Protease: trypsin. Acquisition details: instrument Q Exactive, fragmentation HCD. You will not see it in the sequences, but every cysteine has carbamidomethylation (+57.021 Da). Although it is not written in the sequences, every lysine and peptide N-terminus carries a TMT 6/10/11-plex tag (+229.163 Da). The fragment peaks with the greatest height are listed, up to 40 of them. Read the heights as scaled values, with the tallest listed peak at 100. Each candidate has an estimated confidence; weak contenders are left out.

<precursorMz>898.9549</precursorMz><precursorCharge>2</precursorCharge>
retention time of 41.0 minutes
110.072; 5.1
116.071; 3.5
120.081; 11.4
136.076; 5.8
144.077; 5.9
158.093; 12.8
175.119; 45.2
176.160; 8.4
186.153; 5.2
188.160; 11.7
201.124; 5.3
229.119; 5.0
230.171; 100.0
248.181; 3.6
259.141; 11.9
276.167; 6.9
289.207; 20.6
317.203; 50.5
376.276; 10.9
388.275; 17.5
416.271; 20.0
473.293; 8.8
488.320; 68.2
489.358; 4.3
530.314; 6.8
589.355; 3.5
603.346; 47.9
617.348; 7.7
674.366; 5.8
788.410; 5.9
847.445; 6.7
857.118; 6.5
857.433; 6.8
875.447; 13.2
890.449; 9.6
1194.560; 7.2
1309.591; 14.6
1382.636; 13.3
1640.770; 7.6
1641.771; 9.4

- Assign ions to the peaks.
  {"175.119": "y1 +R", "276.167": "y2 +T", "488.320": "y4 +LV", "603.346": "y5 +N[Deamidated]", "317.203": "b1 +S", "416.271": "b2 +V", "473.293": "b3 +G", "530.314": "b4 +G", "617.348": "b5 +S", "674.366": "b6 +G", "788.410": "b8 +GG", "875.447": "b9 +S", "1194.560": "b12 +FGD", "1309.591": "b13 +N[Deamidated]", "158.093": "y1-NH3", "259.141": "y2-NH3", "857.433": "b9-H2O", "289.207": "a1", "388.275": "a2", "589.355": "a5", "847.445": "a9", "201.124": "internal-VT", "229.119": "internal-N[Deamidated]L", "120.081": "imm. F", "230.171": "intact tag"}

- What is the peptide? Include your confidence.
  SVGGSGGGSFGDN[Deamidated]LVTR [high, 99%]